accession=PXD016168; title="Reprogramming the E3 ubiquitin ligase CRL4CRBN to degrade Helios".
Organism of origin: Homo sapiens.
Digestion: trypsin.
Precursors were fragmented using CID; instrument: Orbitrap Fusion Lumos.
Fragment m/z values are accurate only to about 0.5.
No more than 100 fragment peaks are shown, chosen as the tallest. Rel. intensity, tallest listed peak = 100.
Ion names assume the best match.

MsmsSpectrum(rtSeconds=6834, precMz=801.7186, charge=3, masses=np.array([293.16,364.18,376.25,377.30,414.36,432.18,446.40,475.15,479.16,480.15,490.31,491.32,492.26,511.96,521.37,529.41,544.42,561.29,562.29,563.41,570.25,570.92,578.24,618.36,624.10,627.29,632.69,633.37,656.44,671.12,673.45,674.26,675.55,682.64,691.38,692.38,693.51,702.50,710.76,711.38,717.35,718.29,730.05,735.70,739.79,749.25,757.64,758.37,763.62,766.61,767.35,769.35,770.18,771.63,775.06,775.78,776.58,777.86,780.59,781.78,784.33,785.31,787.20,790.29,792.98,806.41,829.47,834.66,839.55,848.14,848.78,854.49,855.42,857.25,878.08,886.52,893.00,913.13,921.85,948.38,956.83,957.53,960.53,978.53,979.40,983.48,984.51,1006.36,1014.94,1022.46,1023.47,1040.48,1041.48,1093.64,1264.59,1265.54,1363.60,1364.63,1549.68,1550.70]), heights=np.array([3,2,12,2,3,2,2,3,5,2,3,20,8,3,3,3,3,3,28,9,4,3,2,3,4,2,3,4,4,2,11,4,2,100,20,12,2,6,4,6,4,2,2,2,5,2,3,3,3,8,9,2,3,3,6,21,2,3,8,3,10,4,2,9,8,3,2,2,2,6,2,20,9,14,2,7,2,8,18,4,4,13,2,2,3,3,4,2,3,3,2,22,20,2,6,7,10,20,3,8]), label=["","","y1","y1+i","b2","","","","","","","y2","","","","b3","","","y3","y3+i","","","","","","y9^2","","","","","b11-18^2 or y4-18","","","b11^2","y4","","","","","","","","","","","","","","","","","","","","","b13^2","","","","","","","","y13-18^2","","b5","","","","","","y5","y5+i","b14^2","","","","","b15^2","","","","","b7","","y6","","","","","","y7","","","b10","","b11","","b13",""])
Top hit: (+229.16)-LADYNGDDGNVGEYEADK(+229.16) (prob. 0.99)
PTMs: a TMT 6/10/11-plex tag on the N-terminus and a TMT 6/10/11-plex tag on K18
Theoretical neutral mass: 2402.1280 Da
Mass error: +2.5 ppm